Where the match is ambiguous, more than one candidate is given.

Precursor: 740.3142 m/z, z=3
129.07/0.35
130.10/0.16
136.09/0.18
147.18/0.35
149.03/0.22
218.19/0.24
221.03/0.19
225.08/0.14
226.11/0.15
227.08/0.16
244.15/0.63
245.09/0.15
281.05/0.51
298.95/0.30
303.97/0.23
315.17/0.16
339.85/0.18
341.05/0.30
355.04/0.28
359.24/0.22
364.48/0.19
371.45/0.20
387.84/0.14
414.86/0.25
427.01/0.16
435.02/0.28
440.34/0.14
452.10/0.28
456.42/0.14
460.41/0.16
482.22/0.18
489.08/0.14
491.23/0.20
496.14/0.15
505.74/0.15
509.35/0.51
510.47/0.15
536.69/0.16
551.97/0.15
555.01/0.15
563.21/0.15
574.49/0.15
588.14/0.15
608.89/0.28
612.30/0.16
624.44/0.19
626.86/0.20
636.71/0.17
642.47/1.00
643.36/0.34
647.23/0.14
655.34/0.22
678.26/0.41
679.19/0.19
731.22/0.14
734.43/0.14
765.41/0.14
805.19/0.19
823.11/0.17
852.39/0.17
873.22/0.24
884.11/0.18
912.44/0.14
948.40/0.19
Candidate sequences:
1) ERGPS[+79.9663]PEGSSSSESSPEHAPK, probability 0.60
2) ERGPSPEGSSSS[+79.9663]ESSPEHAPK, probability 0.10
3) ERGPSPEGS[+79.9663]SSSESSPEHAPK, probability 0.10
4) ERGPSPEGSS[+79.9663]SSESSPEHAPK, probability 0.10
Localization is not certain.
Protein match: Serine/arginine repetitive matrix protein 2 (Srrm2, Q8BTI8)
Residues: 1600-1620
Taxon: Mus musculus
Neutral mass: 2217.921 Da
Peak annotations (first sequence):
244.15: y2
509.35: b5-98
678.26: y6
147.18: y1
129.07: y1-18
452.10: y4
679.19: y6+i
339.85: y6^2
852.39: y8
315.17: y3
510.47: b5-98+i
226.11: y2-18
563.21: y5-18
734.43: parent-18^3
765.41: y7
440.34: b9-98^2 or b4

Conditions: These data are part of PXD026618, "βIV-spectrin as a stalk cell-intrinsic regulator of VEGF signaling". This sample is of Mus musculus origin. Conditions of this sample: material: endothelial cells; extract: phosphopeptide enrichment, TiO2. Note that the instrument was Orbitrap Fusion Lumos. Expect fragment mass errors of up to 0.5 m/z.